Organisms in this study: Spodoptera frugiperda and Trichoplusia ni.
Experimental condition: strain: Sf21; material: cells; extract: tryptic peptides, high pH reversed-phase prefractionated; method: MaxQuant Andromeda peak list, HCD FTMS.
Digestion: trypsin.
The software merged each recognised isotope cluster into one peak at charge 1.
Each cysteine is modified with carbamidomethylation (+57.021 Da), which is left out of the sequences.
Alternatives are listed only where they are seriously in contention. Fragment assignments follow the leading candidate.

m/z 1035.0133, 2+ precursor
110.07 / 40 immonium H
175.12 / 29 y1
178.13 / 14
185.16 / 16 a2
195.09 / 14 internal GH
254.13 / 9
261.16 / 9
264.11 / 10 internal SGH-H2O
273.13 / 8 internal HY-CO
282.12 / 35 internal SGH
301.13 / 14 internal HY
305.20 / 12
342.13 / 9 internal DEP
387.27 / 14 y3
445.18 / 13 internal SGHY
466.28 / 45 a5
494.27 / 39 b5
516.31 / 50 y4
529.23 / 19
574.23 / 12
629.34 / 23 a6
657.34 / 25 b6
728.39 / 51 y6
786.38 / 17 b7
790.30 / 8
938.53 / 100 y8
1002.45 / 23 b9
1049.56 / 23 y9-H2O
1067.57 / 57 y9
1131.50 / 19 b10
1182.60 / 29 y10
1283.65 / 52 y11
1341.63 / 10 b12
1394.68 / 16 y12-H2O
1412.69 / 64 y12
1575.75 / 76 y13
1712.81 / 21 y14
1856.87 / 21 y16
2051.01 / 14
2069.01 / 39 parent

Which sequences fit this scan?
LVSGHYETDEPLPDEIVR (prob. 99%)

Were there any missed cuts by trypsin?
Zero missed sites.

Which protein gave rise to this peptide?
SFRICE_006151 (SFRICE_006151, A0A2H1W3D2, Spodoptera frugiperda), residues 1650 to 1667; number of other genes with the same peptide: 1.

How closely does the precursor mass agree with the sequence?
Error +0.4 ppm vs. calculated m/z 1035.0129.